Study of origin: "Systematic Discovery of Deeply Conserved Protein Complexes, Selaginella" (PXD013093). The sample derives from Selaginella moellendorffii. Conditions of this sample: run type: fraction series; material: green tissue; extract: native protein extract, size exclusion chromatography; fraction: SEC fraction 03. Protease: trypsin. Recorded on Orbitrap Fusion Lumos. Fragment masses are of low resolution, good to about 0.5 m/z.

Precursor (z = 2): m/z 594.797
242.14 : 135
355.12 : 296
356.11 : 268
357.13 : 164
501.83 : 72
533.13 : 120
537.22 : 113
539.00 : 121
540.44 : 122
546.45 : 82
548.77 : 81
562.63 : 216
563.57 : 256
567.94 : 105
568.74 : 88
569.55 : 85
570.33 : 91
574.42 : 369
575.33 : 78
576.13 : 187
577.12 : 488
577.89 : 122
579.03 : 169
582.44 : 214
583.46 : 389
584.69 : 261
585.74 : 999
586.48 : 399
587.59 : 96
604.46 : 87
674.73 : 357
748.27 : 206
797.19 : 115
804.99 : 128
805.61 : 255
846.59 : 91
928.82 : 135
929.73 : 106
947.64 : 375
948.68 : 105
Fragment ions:
y4: 533.13
y5: 604.46
y7: 846.59
y8: 947.64
b2: 242.14
prec-H2O++: 585.74
y8 isotope: 948.68
Ranked matches:
* LQTELAENDR, 0.90
PTMs: none | Elemental formula: C48H81N15O20 | Bonds covered: 4 of 9 | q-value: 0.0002 | Order not fixed by the main ion series: L1-Q2, E4-L5, E7-R10